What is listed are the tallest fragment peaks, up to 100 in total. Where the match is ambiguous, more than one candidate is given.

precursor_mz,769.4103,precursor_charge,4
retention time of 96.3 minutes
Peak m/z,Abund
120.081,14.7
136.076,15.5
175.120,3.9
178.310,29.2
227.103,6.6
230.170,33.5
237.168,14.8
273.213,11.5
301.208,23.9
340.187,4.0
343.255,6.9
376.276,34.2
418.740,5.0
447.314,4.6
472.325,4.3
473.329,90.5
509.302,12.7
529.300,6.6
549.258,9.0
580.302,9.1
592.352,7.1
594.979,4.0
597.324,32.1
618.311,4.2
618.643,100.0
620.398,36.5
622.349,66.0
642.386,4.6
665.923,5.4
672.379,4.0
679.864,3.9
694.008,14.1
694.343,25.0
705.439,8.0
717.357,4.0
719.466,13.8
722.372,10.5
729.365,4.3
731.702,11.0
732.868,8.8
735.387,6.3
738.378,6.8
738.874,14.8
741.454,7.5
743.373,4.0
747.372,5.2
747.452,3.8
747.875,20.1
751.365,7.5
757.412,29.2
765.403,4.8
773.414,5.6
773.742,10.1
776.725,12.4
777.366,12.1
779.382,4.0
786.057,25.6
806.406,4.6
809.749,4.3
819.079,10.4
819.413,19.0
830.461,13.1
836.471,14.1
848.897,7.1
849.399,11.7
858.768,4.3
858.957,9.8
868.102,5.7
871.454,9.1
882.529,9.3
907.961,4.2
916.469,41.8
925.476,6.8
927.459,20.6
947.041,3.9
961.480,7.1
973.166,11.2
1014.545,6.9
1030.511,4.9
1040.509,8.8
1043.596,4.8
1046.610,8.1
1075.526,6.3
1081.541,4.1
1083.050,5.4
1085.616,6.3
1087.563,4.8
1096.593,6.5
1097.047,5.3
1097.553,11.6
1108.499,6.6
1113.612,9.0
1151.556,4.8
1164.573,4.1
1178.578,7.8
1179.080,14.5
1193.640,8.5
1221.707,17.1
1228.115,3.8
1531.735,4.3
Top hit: (+229.16)-APMIDNPEFK(+229.16)DDPELYVFPK(+229.16) and a sodium ion in place of a proton (+21.982 Da), position not fixed by the fragments
Conf.: 90%
Alternative assignments: n/a
Peaks accounted for:
| m/z | ion |
|---|---|
| 376.276 | y1 |
| 473.329 | y2 |
| 237.168 | y2++ |
| 620.398 | y3 |
| 719.466 | y4 |
| 882.529 | y5 |
| 622.349 | y8++ |
| 679.864 | y9++ |
| 735.387 | y14+++ |
| 773.414 | y15+++ |
| 925.476 | y19+++ |
| 301.208 | b1 |
| 529.300 | b3 |
| 642.386 | b4 |
| 757.412 | b5 |
| 871.454 | b6 |
| 1097.553 | b8 |
| 858.957 | b11++ |
| 916.469 | b12++ |
| 1040.509 | b14++ |
| 1097.047 | b15++ |
| 1178.578 | b16++ |
| 1228.115 | b17++ |
| 907.961 | b12-NH3++ |
| 273.213 | a1 |
| 961.480 | internal-PEFK(+229.16)DD |
| 120.081 | F immonium |
| 136.076 | Y immonium |
| 230.170 | tag ion |
| 773.742 | y15+++ iso1 |
| 1179.080 | b16++ iso1 |

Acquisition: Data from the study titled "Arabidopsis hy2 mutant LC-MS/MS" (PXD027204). The biological source of the sample is Arabidopsis thaliana. Experimental condition: strain: Col-4; material: seedlings; genotype: wild type; medium: half-strength Murashige and Skoog, 1% sucrose, agar; fraction: 5. Peptides were produced with trypsin as the protease. Precursors were fragmented using HCD; instrument: Orbitrap Fusion Lumos.